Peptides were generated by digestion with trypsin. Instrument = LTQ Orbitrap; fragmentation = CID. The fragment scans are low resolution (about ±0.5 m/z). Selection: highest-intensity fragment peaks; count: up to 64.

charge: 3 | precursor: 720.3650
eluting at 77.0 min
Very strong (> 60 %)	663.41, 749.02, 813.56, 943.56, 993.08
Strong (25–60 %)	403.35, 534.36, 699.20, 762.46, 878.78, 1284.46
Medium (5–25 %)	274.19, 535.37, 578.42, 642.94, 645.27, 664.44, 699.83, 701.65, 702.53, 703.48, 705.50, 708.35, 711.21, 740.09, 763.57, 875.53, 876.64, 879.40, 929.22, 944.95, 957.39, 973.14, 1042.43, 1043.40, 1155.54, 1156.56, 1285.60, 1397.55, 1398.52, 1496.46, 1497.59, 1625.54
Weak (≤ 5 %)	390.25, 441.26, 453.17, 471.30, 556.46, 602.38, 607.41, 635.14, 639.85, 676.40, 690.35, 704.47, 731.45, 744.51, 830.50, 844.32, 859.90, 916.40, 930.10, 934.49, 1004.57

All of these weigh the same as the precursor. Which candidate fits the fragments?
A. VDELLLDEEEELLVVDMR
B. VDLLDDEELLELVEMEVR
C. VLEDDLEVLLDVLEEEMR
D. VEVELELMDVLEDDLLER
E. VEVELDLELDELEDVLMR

B

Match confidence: secure
Fragment matches:
274.19	y(2)
403.35	y(3)
534.36	y(4)
663.41	y(5)
762.46	y(6)
875.53	y(7)
1004.57	y(8)
859.90	y(14)++
916.40	y(15)++
973.14	y(16)++
441.26	b(4)
556.46	b(5)
929.22	b(8)
1042.43	b(9)
1155.54	b(10)
578.42	b(10)++
1284.46	b(11)
642.94	b(11)++
1397.55	b(12)
699.20	b(12)++
749.02	b(13)++
813.56	b(14)++
878.78	b(15)++
943.56	b(16)++
993.08	b(17)++
645.27	y(5)-H2O
744.51	y(6)-H2O
690.35	b(12)-H2O++
740.09	b(13)-H2O++
934.49	b(16)-H2O++
535.37	y(4) M+1
664.44	y(5) M+1
763.57	y(6) M+1
876.64	y(7) M+1
930.10	b(8) M+1
1043.40	b(9) M+1
1156.56	b(10) M+1
1285.60	b(11) M+1
1398.52	b(12) M+1